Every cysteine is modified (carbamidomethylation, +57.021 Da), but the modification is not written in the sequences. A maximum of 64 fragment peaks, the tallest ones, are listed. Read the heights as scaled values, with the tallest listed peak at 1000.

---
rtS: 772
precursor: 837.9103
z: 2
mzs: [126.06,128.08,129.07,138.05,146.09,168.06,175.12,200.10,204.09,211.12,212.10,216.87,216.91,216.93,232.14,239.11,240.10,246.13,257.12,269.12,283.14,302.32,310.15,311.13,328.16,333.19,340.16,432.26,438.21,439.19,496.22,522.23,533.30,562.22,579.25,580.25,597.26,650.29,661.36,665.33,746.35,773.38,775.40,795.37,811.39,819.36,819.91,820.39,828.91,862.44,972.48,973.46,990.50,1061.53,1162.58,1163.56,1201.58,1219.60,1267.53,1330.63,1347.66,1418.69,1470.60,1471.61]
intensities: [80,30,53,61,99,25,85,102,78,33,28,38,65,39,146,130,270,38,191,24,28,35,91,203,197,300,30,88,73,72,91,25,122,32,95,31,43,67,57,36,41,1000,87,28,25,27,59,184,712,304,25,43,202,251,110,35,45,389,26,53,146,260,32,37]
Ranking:
#1 QQAQGTAQSNQTVTGR 99%
Formula: C65H111N25O27
Explained intensity: 66%
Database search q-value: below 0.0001
Annotation: y1 = 175.12, int QA = 200.10, y2 = 232.14, b2-H2O = 239.11, b2-NH3 = 240.10, b2 = 257.12, b3-H2O = 310.15, b3-NH3 = 311.13, b3 = 328.16, y3 = 333.19, y4 = 432.26, b4-H2O = 438.21, b4-NH3 = 439.19, b5-NH3 = 496.22, y5 = 533.30, b6-NH3 = 597.26, y6 = 661.36, y13-H2O 2+ = 665.33, y7 = 775.40, b8-H2O = 795.37, p-H2O 2+ = 828.91, y8 = 862.44, y9-H2O = 972.48, y9-NH3 = 973.46, y9 = 990.50, y10 = 1061.53, y11 = 1162.58, y12 = 1219.60, y13-NH3 = 1330.63, y13 = 1347.66, y14 = 1418.69

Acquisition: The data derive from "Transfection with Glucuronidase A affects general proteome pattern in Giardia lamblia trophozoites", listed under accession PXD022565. Organism: Giardia duodenalis assemblage B. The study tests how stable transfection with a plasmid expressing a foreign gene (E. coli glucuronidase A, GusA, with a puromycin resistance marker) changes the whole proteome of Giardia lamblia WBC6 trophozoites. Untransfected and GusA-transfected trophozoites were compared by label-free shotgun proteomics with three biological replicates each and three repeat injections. Sample details: strain: WBC6; material: trophozoites; genotype: wild type (untransfected); medium: modified TYI-S-33. enzyme=trypsin. Peptides were fragmented with HCD and the spectra were recorded on Q Exactive HF.